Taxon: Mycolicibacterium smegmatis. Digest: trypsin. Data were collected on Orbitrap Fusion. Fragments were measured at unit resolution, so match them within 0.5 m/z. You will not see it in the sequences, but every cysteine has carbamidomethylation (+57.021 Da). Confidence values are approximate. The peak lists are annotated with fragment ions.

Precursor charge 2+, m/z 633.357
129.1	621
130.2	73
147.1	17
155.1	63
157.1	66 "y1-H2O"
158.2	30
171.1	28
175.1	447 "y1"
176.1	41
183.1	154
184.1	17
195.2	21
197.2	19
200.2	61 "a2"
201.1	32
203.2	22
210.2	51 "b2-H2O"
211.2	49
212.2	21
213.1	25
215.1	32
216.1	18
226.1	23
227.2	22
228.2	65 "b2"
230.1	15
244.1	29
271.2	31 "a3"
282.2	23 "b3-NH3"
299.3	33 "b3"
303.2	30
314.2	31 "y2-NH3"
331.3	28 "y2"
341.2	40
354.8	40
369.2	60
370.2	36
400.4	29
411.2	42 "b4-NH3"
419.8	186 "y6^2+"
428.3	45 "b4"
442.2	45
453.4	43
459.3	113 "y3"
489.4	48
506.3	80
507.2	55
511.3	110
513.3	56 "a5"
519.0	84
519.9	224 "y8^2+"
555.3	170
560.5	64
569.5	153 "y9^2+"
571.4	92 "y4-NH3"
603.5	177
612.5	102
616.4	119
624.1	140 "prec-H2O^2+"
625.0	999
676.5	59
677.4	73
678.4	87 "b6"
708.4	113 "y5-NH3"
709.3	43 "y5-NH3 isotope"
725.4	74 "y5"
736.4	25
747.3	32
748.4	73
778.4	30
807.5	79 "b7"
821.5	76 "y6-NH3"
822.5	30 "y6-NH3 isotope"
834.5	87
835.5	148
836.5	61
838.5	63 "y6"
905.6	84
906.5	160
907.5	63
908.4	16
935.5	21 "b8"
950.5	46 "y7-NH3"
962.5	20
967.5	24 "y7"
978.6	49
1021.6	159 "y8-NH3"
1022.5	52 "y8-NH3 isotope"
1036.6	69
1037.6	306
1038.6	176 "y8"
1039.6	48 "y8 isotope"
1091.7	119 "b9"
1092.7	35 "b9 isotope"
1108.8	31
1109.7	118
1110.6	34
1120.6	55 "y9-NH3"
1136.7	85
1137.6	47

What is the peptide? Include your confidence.
KVAELHEQRR (confidence 0.99)

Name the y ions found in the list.
y1, y2, y3, y5, y6, y7, y8 and y9.

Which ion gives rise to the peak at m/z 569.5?
The ion observed at m/z 569.5 is y9^2+. It represents the last 9 residues (VAELHEQRR), charge 2+.